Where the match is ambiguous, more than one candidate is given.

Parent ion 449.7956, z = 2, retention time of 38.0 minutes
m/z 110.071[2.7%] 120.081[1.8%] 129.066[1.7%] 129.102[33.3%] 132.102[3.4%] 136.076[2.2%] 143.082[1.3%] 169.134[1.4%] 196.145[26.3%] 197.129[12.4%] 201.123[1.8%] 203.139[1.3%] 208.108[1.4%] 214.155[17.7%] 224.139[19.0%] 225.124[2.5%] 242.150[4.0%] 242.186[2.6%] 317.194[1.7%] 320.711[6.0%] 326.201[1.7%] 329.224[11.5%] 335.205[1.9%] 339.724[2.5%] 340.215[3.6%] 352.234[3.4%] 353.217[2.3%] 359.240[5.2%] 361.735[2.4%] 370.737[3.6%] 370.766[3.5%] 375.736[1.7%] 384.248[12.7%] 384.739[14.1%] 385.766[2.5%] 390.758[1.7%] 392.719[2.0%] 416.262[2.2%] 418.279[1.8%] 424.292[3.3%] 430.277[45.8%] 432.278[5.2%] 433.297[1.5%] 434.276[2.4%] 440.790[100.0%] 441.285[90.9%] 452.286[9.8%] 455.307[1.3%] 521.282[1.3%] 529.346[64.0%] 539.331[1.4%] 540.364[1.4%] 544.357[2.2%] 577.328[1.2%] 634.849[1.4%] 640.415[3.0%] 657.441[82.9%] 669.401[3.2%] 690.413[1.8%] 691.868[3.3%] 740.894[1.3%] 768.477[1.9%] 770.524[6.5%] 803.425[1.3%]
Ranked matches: {"QLKVARAL": "99%"}
Modified residues: none
Calculated monoisotopic mass: 897.5760 Da
Intensity explained: 76%
Cleavages seen: 7 of 7
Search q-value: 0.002
Residues whose order the peaks leave open: none
Marked peaks: y1+ = 132.10 | y2+ = 203.14 | a2+ = 214.16 | b2-H2O+ = 224.14 | b2-NH3+ = 225.12 | b2+ = 242.15 | int. LK = 242.19 | y6-NH3++ = 320.71 | y6++ = 329.22 | b6-H2O++ = 339.72 | b6-NH3++ = 340.22 | b3-H2O+ = 352.23 | b3-NH3+ = 353.22 | y3+ = 359.24 | b7-NH3++ = 375.74 | b7++ = 384.25 | y7++ = 385.77 | y4+ = 430.28 | p-H2O++ = 440.79 | p-NH3++ = 441.29 | b4-NH3+ = 452.29 | int. KVAR = 455.31 | y5+ = 529.35 | y6-NH3+ = 640.42 | y6+ = 657.44 | y7+ = 770.52

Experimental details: Sampled organism(s): Homo sapiens. Recorded for this sample: extract: HLA-I bound peptides (immunoprecipitation). These peptides were analyzed without prior protease digestion. Data were collected with HCD fragmentation on Orbitrap Fusion Lumos.